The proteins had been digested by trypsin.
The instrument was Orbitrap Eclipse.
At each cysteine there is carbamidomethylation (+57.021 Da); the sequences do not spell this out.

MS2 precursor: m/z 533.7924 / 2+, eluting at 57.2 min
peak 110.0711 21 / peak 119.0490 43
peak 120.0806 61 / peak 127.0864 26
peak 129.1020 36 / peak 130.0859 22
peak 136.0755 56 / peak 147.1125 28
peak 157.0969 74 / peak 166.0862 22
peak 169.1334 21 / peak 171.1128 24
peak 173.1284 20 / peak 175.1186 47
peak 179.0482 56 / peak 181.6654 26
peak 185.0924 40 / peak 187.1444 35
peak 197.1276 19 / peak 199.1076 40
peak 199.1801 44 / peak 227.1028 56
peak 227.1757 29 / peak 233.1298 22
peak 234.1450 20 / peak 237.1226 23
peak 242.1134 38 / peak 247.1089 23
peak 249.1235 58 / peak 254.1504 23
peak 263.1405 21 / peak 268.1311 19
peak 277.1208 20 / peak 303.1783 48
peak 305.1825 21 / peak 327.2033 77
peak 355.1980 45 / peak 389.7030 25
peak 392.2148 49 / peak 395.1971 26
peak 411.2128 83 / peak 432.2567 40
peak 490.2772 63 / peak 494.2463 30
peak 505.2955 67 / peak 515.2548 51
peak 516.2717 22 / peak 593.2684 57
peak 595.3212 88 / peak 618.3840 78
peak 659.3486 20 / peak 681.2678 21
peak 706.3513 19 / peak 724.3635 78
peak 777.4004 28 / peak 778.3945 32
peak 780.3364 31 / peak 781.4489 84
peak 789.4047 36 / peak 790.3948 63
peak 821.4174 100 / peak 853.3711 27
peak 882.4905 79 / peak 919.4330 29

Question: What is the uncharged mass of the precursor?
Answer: Evaluating 2 × (m/z − 1.00728) gives 1065.570 Da.

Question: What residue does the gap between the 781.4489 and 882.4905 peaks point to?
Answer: Observed difference: 101.0416. Matching residue: threonine (T). Residue mass: 101.0477.

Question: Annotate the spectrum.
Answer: 147.11 y1; 234.15 y2; 305.18 y3; 392.21 y4; 505.30 y5; 618.38 y6; 781.45 y7; 882.49 y8; 490.28 y9²⁺; 185.09 b2; 129.10 y1-H2O; 130.09 y1-NH3; 268.13 b3-H2O; 157.10 a2; 136.08 imm(Y)

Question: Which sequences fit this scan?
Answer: SPTYLISASK
Probability correct: 0.99

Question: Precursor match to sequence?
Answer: Taking 533.7926 as the calculated m/z, the error equals -0.4 ppm.

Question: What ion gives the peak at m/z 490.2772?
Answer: m/z 490.2772 is assigned as y9²⁺, that is, the last 9 residues (PTYLISASK), charge 2+.